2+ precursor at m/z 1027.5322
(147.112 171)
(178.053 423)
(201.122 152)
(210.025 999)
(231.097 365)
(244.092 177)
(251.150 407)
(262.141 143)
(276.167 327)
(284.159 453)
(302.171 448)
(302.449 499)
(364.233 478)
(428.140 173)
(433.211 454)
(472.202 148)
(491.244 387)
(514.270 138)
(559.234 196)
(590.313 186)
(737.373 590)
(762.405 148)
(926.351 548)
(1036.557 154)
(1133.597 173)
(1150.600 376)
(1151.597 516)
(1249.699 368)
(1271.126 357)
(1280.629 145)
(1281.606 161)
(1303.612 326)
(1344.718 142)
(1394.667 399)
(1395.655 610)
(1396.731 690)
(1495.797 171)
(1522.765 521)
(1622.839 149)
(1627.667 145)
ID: TTVMVKNEDSLVFVQTDK
Confidence: 99%
Other candidates: n/a
Modified residues: none | Error: +4.7 ppm | Share of listed intensity explained: 36% | Backbone bonds with an ion: 12 of 17 | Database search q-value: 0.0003 | Residues the ladder does not order: T1-V3, S10-V12, Q15-T16
Fragment ions:
(147.112 171) y1
(178.053 423) ?
(201.122 152) ?
(210.025 999) ?
(231.097 365) ?
(244.092 177) ?
(251.150 407) ?
(262.141 143) y2
(276.167 327) ?
(284.159 453) b3-H2O
(302.171 448) b3
(302.449 499) ?
(364.233 478) ?
(428.140 173) ?
(433.211 454) b4
(472.202 148) ?
(491.244 387) y4
(514.270 138) b5-H2O
(559.234 196) ?
(590.313 186) y5
(737.373 590) y6
(762.405 148) ?
(926.351 548) ?
(1036.557 154) y9
(1133.597 173) y10-H2O
(1150.600 376) ?
(1151.597 516) y10
(1249.699 368) ?
(1271.126 357) ?
(1280.629 145) y11
(1281.606 161) ?
(1303.612 326) ?
(1344.718 142) ?
(1394.667 399) y12
(1395.655 610) ?
(1396.731 690) ?
(1495.797 171) ?
(1522.765 521) y13
(1622.839 149) ?
(1627.667 145) ?

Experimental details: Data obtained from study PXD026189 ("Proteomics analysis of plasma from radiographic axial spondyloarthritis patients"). Source organism: Homo sapiens. Conditions of this sample: material: depleted plasma; treatment: adalimumab; clinical group: axial spondyloarthritis, responder. The digest was prepared with trypsin. Which instrument? Q Exactive HF.